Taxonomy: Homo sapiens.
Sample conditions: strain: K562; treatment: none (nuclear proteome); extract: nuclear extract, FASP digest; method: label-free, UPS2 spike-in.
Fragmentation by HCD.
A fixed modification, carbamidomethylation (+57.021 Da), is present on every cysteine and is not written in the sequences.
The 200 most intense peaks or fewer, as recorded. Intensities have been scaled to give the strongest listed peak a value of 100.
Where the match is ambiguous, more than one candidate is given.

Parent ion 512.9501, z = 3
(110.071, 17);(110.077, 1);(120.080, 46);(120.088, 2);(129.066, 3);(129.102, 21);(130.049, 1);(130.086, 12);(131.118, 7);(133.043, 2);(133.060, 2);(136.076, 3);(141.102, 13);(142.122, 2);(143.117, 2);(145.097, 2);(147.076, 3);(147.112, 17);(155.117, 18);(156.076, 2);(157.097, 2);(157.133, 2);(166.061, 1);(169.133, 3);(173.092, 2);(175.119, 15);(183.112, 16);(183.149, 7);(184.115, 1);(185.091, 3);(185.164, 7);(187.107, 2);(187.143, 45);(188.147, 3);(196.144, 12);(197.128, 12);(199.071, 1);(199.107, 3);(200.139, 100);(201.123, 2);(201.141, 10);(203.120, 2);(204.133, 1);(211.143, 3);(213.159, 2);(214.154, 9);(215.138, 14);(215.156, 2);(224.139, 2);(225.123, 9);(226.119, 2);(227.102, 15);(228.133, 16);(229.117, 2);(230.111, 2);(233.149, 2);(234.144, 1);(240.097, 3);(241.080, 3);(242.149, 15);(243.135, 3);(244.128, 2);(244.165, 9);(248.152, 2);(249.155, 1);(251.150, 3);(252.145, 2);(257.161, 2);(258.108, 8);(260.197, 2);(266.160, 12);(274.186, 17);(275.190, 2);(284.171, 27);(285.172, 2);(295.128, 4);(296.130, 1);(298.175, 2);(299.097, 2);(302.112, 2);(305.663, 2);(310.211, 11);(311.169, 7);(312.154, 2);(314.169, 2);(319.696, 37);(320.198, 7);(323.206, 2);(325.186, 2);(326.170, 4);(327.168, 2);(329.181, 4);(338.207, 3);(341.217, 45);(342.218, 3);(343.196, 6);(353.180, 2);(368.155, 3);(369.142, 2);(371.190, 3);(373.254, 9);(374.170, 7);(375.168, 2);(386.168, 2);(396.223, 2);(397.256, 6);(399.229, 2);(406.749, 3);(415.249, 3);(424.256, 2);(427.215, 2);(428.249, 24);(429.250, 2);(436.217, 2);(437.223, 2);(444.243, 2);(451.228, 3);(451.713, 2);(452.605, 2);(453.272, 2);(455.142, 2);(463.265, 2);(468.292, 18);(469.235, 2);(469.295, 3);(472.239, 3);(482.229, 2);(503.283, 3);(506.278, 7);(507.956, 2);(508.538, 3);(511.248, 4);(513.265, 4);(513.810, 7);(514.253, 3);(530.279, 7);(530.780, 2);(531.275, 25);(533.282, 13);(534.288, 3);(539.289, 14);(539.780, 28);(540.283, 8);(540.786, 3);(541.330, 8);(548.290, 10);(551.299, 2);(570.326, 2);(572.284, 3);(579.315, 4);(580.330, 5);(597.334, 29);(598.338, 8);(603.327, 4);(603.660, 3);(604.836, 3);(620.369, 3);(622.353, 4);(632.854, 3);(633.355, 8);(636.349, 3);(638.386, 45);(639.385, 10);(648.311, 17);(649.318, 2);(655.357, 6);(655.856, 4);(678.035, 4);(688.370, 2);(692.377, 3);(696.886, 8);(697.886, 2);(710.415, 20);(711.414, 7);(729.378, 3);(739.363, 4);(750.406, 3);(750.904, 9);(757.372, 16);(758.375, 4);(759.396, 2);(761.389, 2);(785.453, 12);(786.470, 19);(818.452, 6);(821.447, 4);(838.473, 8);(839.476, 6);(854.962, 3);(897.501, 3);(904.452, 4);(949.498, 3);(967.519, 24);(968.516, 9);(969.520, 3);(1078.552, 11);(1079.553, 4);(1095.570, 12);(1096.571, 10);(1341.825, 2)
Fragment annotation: 147.112: y1 +K; 284.171: y2 +H; 397.256: y3 +I; 468.292: y4 +A; 597.334: y5 +E; 710.415: y6 +I; 838.473: y7 +Q; 967.519: y8 +E; 1095.570: y9 +Q; 548.290: y9++; 604.836: y10++ +L; 655.357: y11++ +T; 228.133: b2 +NI; 329.181: b3 +T; 570.326: b5 +LQ; 129.102: y1-H2O; 130.086: y1-NH3; 266.160: y2-H2O; 579.315: y5-H2O; 821.447: y7-NH3; 949.498: y8-H2O; 1078.552: y9-NH3; 539.289: y9-H2O++; 539.780: y9-NH3++; 311.169: b3-H2O; 312.154: b3-NH3; 424.256: b4-H2O; 200.139: a2; 314.169: internal-IEA; 325.186: internal-TLQ-H2O; 343.196: internal-TLQ; 353.180: internal-LQE-H2O; 368.155: internal-QEQ-H2O; 371.190: internal-LQE; 386.168: internal-QEQ; 451.228: internal-EAIH; 472.239: internal-TLQE; 110.071: Imm-H; 201.141: a2 iso1; 285.172: y2 iso1; 469.295: y4 iso1; 540.283: y9-NH3++ iso1; 540.786: y9-NH3++ iso2; 598.338: y5 iso1; 655.856: y11++ iso1; 711.414: y6 iso1; 839.476: y7 iso1; 968.516: y8 iso1; 969.520: y8 iso2; 1079.553: y9-NH3 iso1; 1096.571: y9 iso1
First choice: NITLQEQIEAIHK - 0.99
Modifications: none; Molecular formula: C67H113N19O22; Calculated monoisotopic mass: 1535.8308 Da; Mass error: -1.5 ppm; Explained intensity: 37%; Protein's organism: Homo sapiens